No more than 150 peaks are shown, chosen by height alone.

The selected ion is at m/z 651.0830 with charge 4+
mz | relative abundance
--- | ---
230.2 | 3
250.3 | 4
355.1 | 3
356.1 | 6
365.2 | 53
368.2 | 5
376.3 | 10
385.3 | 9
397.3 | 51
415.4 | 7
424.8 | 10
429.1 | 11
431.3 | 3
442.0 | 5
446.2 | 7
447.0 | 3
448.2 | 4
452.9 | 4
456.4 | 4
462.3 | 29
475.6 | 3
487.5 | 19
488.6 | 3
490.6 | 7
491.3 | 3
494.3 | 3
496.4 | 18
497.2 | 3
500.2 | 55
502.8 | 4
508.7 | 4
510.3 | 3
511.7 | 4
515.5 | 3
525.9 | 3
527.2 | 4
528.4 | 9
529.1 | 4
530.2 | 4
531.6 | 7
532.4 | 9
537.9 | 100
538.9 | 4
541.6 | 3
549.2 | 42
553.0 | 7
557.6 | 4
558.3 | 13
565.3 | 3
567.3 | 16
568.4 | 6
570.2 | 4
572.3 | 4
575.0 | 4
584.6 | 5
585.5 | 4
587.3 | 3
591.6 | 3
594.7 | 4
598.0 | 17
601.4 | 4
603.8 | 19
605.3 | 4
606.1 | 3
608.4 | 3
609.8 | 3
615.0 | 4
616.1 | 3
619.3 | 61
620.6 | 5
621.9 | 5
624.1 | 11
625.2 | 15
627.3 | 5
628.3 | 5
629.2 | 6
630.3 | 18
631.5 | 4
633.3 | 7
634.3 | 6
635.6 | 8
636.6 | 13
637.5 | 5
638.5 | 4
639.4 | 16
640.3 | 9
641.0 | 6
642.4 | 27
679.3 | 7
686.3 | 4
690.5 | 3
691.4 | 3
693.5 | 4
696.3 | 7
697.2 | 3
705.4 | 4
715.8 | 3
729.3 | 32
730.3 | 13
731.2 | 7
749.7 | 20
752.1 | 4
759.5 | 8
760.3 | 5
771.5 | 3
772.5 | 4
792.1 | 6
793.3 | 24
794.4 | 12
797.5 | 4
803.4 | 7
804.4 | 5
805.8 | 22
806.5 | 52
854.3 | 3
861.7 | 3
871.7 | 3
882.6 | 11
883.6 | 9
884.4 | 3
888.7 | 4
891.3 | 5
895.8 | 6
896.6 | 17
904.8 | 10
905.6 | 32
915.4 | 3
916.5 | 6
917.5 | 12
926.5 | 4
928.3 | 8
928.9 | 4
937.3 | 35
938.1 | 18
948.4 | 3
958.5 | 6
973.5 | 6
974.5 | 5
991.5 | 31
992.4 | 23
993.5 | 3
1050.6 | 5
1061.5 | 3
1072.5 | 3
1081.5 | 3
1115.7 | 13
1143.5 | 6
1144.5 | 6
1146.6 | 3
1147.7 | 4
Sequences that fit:
* (+229.16)-C(+57.02)HSDPPNPHLIIPTPEGFSTR (confident)
Share of listed intensity explained: 40%
Backbone bonds with an ion: 8 of 20
Order taken from the database: C1-H2, S3-D4, P5-H9, P13-T14, G17-R21
Annotated peaks:
m/z 365.2: b4^2
m/z 397.3: y7^2
m/z 462.3: b6^2 or b10^3
m/z 496.4: y9^2
m/z 500.2: b11^3
m/z 527.2: b2
m/z 537.9: b12^3
m/z 567.3: y5
m/z 568.4: y5+i
m/z 603.8: b14^3
m/z 625.2: y17^3
m/z 636.6: b9^2
m/z 696.3: y6
m/z 697.2: y6+i
m/z 729.3: b4
m/z 730.3: b4+i
m/z 749.7: b11^2
m/z 793.3: y7
m/z 794.4: y7+i
m/z 805.8: b12^2
m/z 904.8: b14^2
m/z 937.3: y17^2
m/z 991.5: y9
m/z 992.4: y9+i

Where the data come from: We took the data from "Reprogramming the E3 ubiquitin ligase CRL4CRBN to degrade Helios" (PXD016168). Organism(s): Homo sapiens. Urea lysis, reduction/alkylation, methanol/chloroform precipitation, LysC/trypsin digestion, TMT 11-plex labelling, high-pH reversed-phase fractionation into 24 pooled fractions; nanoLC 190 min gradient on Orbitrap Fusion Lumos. Experimental condition: run type: fraction series; strain: Jurkat; material: cells; health: T-cell acute lymphoblastic leukemia cell line; time: 4 hours; tmt channels: vehicle (DMSO) x3, ALV1 1 µM, ALV2 1 µM; fraction: 1. Digestion: trypsin. Acquisition details: instrument Orbitrap Fusion Lumos, fragmentation CID. The fragment scans are low resolution (about ±0.5 m/z).